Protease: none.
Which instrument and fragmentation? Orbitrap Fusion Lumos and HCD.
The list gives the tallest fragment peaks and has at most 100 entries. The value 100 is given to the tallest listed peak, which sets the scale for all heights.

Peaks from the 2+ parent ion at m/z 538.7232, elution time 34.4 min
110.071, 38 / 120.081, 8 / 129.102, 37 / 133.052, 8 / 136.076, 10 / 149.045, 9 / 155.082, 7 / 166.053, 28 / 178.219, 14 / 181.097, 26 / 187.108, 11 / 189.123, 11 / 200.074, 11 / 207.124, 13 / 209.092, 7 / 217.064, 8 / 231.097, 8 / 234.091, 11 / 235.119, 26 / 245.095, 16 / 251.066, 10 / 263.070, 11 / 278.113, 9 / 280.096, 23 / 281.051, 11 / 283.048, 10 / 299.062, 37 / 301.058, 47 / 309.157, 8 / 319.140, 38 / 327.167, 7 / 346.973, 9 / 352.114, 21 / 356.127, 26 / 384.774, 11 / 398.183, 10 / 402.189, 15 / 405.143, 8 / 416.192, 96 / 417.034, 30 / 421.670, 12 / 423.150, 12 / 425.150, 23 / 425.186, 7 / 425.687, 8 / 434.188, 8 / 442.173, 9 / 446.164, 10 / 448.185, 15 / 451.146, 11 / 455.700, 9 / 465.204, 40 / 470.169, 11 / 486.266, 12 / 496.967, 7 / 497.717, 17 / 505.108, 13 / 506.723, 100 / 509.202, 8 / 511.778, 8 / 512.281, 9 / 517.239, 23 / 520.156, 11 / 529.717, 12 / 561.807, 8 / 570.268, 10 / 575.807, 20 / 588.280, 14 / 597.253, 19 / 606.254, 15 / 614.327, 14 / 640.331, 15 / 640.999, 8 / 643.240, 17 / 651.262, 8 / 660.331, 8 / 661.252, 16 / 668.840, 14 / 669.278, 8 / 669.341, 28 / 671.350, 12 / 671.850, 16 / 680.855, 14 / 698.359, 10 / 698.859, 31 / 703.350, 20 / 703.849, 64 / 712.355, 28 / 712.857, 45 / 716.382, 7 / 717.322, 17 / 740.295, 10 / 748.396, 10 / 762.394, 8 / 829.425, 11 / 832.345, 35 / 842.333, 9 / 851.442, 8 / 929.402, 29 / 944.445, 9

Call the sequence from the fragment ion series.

Neutral precursor mass: 1075.432 Da, from m/z 538.7232 at charge 2+.

y ladder from the C-terminus, baseline water + proton = 19.018:
y2 319.140: +300.122 = tentatively H + Y, or N + W, order unknown
y3 416.192: +97.052 = P
y4 517.239: +101.047 = T
y5 588.280: +71.041 = A
y6 717.322: +129.042 = E
y7 832.345: +115.023 = D
y8 929.402: +97.057 = P
From the final y ion to the full peptide (MH+): 147.04 = M(+15.99)

Reading the b ions from the N-terminus, with a proton (1.007) as the start:
b2 245.095: +244.088 = tentatively D + E, or M(+15.99) + P, order unknown
b(n) 661.252: +416.157 = a gap (residues unknown)
The last b ion falls 397.18 short of MH+ minus water, which corresponds to a gap (residues unknown)

That gives M(+15.99)PDEATP[gap 300.122]; these steps do not settle the rest.

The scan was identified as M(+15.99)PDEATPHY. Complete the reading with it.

The gap of 300.122 is HY, calculated 300.122.
The peptide's calculated mass is 1075.428 Da.

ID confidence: almost certain, 99%
Marked peaks:
319.140  y2
416.192  y3
517.239  y4
588.280  y5
717.322  y6
832.345  y7
929.402  y8
465.204  y8(2+)
245.095  b2
661.252  b6
448.185  b8(2+)
398.183  y3-H2O
570.268  y5-H2O
181.097  b2-CH4SO
597.253  b6-CH4SO
643.240  b6-H2O
740.295  b7-H2O
506.723  parent-CH4SO(2+)
529.717  parent-H2O(2+)
110.071  imm(H)
136.076  imm(Y)